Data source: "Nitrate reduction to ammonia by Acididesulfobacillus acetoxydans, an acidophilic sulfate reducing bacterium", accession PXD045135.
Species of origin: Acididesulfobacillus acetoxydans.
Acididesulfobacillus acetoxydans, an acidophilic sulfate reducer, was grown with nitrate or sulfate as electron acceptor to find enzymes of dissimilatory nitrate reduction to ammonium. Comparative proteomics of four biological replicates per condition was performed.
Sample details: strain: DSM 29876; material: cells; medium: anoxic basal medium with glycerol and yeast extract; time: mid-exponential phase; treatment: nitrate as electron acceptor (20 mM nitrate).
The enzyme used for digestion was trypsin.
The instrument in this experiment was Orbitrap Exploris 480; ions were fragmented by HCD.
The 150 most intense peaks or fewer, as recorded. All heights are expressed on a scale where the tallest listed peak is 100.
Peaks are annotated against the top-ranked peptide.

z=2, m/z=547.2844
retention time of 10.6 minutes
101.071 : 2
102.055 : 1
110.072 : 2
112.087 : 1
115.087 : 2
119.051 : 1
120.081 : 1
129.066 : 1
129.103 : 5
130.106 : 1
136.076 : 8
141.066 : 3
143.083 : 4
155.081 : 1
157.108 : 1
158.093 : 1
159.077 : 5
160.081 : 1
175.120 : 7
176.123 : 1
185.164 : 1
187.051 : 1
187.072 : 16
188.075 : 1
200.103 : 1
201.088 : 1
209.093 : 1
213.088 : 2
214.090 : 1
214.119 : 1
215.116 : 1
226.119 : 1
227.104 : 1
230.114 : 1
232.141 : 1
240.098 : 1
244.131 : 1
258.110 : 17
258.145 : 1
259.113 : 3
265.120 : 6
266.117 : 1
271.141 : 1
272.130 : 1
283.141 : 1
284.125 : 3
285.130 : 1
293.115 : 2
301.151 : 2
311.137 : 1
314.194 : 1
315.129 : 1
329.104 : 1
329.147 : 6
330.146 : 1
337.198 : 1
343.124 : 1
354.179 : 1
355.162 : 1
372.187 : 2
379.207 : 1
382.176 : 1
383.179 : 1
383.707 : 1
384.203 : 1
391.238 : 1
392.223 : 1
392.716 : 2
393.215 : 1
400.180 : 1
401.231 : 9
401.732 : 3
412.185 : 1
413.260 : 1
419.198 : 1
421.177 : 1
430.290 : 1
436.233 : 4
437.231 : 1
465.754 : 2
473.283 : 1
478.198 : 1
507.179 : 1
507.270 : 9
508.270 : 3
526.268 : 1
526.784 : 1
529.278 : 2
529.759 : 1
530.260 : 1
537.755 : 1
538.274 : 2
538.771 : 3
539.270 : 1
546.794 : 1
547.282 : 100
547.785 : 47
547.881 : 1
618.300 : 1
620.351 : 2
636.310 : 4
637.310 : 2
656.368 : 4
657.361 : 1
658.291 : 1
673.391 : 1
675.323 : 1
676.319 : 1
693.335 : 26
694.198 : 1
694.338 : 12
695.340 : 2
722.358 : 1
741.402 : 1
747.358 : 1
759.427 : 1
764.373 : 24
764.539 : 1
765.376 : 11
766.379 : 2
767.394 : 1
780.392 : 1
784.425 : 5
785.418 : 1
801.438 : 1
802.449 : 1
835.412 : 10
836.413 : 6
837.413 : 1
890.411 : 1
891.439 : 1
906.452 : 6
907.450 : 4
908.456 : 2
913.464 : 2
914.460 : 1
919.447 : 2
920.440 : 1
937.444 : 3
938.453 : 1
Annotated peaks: 175.120 (y1) | 430.290 (y3) | 673.391 (y5) | 337.198 (y5++) | 801.438 (y6) | 401.231 (y6++) | 465.754 (y7++) | 293.115 (b2) | 421.177 (b3) | 478.198 (b4) | 919.447 (b7) | 157.108 (y1-H2O) | 158.093 (y1-NH3) | 314.194 (y2-NH3) | 413.260 (y3-NH3) | 656.368 (y5-NH3) | 784.425 (y6-NH3) | 392.716 (y6-NH3++) | 913.464 (y7-NH3) | 265.120 (a2) | 538.274 (precursor-H2O++) | 538.771 (precursor-NH3++) | 547.282 (precursor++) | 315.129 (internal-EQG) | 101.071 (Imm-Q) | 102.055 (Imm-E) | 112.087 (Imm-R-NH3) | 136.076 (Imm-Y) | 176.123 (y1 isotope) | 393.215 (y6-NH3++ isotope) | 401.732 (y6++ isotope) | 539.270 (precursor-NH3++ isotope) | 547.785 (precursor++ isotope) | 914.460 (y7-NH3 isotope)
Best match: YEQGWVRR
Confidence in the match: firm, 99%
Alternatives: n/a
Modified residues: none
Chemical formula: C49H72N16O13
Theoretical neutral mass: 1092.5465 Da
Error: +7.1 ppm
Cleavages seen: 6 of 7
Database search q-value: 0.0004
Organism: Acididesulfobacillus acetoxydans
Neutral mass: 1092.554 Da
Residues the ladder does not order: V6-R7
Likely also present: GEAAAGEAGFGR/2 at m/z 546.76, with 187.072 (b2) | 232.141 (y2) | 258.110 (b3) | 329.147 (b4) | 436.233 (y4) | 507.270 (y5) | 636.310 (y6) | 693.335 (y7) | 764.373 (y8) | 835.412 (y9) | 906.452 (y10)